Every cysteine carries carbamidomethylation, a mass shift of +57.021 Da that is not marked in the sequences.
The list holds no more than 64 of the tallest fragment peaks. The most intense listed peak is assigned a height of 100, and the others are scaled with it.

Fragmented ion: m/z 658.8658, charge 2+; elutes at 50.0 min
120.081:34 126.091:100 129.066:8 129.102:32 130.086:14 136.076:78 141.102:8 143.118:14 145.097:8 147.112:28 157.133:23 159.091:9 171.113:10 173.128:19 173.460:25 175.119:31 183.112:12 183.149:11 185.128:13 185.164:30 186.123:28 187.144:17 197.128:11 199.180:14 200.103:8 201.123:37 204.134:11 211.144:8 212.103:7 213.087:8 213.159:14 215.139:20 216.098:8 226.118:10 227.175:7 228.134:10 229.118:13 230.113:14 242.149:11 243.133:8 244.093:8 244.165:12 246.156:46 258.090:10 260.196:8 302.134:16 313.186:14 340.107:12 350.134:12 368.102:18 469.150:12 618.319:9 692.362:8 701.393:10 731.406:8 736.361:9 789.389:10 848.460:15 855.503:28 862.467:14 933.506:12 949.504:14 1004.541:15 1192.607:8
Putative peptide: ALQAAGLDVSMIK (90%)
Formula: C57H101N15O18S
Calculated monoisotopic mass: 1315.7170 Da
Precursor mass error: +0.1 ppm
Matched intensity: 16%
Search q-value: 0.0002
Residues the ladder does not order: A1-L2, G6-L7, D8-M11
Explained peaks: 129.10 [y1-18], 130.09 [y1-17], 147.11 [y1], 157.13 [a2], 185.13 [b2], 260.20 [y2], 313.19 [b3], 692.36 [y6], 862.47 [y8], 933.51 [y9], 1004.54 [y10]

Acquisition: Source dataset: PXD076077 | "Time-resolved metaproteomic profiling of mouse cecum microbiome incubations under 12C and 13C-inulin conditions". Proteolysis was carried out with trypsin. Spectra from Orbitrap Fusion, fragmentation method HCD.